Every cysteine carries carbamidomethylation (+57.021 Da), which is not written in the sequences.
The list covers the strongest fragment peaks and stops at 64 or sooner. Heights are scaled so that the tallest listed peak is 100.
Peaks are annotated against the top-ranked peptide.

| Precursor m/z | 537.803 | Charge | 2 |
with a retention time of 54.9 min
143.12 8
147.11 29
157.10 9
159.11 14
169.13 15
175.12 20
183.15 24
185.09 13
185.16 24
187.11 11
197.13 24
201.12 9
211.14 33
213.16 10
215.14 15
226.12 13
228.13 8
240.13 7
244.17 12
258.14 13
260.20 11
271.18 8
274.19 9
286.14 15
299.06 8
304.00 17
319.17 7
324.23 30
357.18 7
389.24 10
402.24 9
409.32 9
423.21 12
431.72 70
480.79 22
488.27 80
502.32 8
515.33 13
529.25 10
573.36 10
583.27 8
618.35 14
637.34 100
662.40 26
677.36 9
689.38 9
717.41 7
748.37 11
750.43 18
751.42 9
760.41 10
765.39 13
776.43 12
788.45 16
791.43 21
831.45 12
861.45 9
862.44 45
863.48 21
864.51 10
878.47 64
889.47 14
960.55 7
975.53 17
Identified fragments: y8++ (488.27); y7 (878.47); y5 (662.40); b2 (197.13); y6 (791.43); y1 (175.12); y8 (975.53); a2 (169.13); y4 (515.33); y3 (402.24); y7-NH3 (861.45)
Rank 1: VPSEFLVQR (0.99)
PTMs: none
Formula: C49H79N13O14
Calculated monoisotopic mass: 1073.5869 Da
Bonds covered: 7 of 8
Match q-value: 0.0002
Taxon: Bos taurus
Likely also present: ELEEALLEK (2+), giving y1 (147.11); y3 (389.24); y4 (502.32); y5 (573.36); y7 (831.45)

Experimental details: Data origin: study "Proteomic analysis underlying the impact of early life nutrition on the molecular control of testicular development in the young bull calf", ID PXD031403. organism=Bos taurus. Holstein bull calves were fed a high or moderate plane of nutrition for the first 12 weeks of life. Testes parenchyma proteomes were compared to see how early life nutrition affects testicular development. Experimental condition: material: testes parenchyma. Peptides were produced with trypsin as the protease. The peptide ions were fragmented by HCD; the mass spectrometer was Q Exactive.